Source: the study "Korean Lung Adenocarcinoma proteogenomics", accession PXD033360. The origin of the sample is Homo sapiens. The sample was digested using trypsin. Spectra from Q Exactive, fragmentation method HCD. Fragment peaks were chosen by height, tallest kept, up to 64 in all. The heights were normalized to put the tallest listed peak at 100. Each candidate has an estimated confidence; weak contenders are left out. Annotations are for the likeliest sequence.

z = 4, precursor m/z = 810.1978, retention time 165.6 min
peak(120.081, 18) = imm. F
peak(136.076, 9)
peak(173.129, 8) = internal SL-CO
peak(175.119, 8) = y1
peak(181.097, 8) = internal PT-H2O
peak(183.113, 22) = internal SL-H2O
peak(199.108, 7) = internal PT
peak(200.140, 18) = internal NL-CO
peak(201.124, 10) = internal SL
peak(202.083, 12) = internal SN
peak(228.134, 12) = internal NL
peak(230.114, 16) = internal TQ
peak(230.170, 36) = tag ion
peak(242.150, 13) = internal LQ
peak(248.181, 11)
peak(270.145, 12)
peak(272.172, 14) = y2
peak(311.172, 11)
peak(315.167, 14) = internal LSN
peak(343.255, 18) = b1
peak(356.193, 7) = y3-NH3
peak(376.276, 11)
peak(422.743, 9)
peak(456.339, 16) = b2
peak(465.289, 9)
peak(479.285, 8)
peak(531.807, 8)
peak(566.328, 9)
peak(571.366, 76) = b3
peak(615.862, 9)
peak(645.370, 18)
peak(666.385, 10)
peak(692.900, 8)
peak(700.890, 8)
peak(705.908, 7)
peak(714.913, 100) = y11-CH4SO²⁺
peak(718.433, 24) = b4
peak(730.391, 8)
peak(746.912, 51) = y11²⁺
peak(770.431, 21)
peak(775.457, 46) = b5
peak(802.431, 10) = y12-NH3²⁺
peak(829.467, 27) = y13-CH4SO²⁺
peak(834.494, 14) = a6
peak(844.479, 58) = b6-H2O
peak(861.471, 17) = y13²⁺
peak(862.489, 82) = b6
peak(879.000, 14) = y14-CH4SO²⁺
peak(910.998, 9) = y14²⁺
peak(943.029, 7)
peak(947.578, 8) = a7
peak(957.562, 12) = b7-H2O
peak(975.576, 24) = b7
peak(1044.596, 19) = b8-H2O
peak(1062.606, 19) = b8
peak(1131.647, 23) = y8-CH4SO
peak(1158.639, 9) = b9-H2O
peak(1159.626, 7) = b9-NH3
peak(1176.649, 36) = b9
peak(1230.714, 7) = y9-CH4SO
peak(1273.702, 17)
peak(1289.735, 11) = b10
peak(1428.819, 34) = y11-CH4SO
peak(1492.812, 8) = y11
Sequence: (+229.16)-LLDFGSLSNLQVTQPTVGM(+15.99)NFK(+229.16)TPR
Probability: 99%
Molecular formula: C139[13C]8H239N35[15N]2O42S; Calculated mass: 3236.7633 Da; Precursor error: -0.4 ppm; Share of listed intensity explained: 83%; Bonds covered: 15 of 24; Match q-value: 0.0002; From protein: Small ribosomal subunit protein eS17 (RPS17, P08708); Observed mass: 3236.762 Da; Order taken from the database: T13-Q14, P15-T23